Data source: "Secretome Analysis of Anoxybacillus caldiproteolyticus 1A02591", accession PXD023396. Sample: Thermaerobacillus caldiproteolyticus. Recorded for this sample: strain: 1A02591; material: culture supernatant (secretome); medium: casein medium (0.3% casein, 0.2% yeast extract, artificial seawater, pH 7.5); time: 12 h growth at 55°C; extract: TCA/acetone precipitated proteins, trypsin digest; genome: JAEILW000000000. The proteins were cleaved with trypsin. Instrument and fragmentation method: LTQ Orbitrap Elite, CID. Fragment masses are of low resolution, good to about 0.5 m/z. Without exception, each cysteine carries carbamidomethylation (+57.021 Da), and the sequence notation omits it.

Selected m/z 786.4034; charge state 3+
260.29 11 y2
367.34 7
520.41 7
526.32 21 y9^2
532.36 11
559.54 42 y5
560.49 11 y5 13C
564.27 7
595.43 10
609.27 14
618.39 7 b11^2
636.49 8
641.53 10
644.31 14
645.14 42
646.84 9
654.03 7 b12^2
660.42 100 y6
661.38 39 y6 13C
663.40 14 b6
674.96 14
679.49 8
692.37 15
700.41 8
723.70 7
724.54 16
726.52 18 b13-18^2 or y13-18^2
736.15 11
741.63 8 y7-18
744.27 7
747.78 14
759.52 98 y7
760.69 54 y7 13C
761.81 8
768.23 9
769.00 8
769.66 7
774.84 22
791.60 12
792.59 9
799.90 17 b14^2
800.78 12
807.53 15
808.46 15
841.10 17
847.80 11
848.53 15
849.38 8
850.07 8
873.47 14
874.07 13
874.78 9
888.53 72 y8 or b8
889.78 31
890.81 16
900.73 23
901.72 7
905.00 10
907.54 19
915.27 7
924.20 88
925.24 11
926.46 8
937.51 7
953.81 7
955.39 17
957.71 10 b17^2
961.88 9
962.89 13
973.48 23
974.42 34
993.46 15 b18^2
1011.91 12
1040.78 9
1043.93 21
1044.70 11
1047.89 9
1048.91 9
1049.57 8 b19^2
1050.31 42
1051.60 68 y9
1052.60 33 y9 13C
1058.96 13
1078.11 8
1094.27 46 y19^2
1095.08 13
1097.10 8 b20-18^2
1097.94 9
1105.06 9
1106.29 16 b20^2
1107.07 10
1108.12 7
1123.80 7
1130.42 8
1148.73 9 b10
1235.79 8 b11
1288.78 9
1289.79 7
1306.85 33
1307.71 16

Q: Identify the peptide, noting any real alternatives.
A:
1) VATYDLKPEMSAYEVTDALLK (confidence 99%)

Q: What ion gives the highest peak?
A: The m/z 660.42 peak is y6, meaning the last 6 residues (TDALLK), charge 1+.